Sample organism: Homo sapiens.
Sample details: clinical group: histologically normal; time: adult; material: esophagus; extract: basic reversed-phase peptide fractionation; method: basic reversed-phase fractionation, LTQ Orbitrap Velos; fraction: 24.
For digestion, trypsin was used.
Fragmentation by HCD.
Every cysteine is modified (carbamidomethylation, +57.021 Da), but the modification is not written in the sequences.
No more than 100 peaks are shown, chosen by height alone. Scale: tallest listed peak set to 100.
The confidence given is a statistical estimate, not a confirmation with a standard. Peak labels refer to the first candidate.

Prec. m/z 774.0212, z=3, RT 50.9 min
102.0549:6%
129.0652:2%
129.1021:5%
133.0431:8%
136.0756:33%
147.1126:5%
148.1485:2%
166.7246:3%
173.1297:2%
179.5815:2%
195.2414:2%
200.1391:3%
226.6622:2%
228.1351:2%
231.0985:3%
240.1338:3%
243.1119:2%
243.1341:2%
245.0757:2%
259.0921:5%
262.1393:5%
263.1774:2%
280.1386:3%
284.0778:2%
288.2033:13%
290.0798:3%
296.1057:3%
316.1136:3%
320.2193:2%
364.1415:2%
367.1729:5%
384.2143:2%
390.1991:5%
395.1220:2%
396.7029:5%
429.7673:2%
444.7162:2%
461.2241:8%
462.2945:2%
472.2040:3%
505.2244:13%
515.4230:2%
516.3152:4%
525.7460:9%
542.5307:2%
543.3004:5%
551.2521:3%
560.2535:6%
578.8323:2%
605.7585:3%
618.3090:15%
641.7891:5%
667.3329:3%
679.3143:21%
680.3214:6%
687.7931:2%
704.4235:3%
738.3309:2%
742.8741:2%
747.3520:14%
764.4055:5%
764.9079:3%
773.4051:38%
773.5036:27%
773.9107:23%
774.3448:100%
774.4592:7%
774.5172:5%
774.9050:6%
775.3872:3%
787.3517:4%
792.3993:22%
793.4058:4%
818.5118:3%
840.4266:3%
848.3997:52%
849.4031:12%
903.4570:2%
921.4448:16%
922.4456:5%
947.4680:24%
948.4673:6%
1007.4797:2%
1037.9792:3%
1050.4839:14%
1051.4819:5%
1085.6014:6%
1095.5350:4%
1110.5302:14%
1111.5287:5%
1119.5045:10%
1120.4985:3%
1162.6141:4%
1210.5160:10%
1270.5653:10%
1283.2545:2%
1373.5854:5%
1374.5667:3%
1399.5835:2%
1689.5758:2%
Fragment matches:
147.11,y1 +K
262.14,y2 +D
390.20,y3 +Q
505.22,y4 +D
618.31,y5 +I
747.35,y6 +E
848.40,y7 +T
947.47,y8 +V
1110.53,y9 +Y
1270.57,y10 +C
280.14,b2 +[+43.0058]-VH
367.17,b3 +S
551.25,b5 +PS
679.31,b7 +GA
792.40,b8 +L
396.70,b8++
921.44,b9 +E
461.22,b9++
1050.48,b10 +E
525.75,b10++
1210.52,b11 +C
605.76,b11++
1373.59,b12 +Y
787.35,b14++ +VT
129.10,y1-H2O
764.41,a8
129.07,int GA
231.10,int TE
243.13,int LE
259.09,int EE
290.08,int EC
472.20,int IDQD
102.05,imm E
133.04,imm C(cam)
136.08,imm Y
680.32,b7 isotope
793.41,b8 isotope
849.40,y7 isotope
922.45,b9 isotope
948.47,y8 isotope
1051.48,b10 isotope
1111.53,y9 isotope
Plausible peptides:
- [+43.0058]-VHSPSGALEECYVTEIDQDK 0.99
Mods: carbamylation on the N-terminus
Elemental formula: C97H150N26O38S
Explained intensity: 53%
Protein match: Filamin-A (FLNA, P21333)
Position in protein: 2368-2387
Organism: Homo sapiens
Precursor neutral mass: 2319.042 Da
Stretches of unproven order: V1-H2, P4-S5, G6-A7